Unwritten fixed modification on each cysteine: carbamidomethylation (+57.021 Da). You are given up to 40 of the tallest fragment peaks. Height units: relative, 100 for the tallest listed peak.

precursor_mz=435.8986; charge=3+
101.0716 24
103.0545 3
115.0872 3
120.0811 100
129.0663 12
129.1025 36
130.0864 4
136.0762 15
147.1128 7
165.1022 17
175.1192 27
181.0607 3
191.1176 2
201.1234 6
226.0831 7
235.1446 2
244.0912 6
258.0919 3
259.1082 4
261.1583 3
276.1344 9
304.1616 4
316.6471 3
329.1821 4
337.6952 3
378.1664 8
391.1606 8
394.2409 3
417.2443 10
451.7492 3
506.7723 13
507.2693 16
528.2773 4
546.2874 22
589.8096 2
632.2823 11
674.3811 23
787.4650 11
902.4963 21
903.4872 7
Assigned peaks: 175.12 = y1 +R; 304.16 = y2 +E; 417.24 = y3 +L; 546.29 = y4 +Q(+0.98); 674.38 = y5 +K; 337.70 = y5(2+); 787.47 = y6 +L; 394.24 = y6(2+); 902.50 = y7 +D; 451.75 = y7(2+); 129.07 = b2 +GA; 276.13 = b3 +F; 528.28 = y4-H2O; 329.18 = y5-NH3(2+); 506.77 = y8-H2O(2+); 507.27 = y8-NH3(2+); 101.07 = a2; 244.09 = int(QD); 391.16 = int(FQD); 120.08 = imm. F
Interpretation: GAFQDLKQ(+0.98)LER
Est. probability: 0.80
Other candidates: GAFQDLKELER (confidence 0.20)
Observed mass: 1304.674 Da

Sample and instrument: The sample was prepared from Homo sapiens. Recorded for this sample: material: primary fibroblasts; treatment: untreated control; extract: nuclear protein fraction; method: LC-MS/MS Q Exactive, data-dependent, label-free. Digestion enzyme: trypsin. Method used for fragmentation: HCD.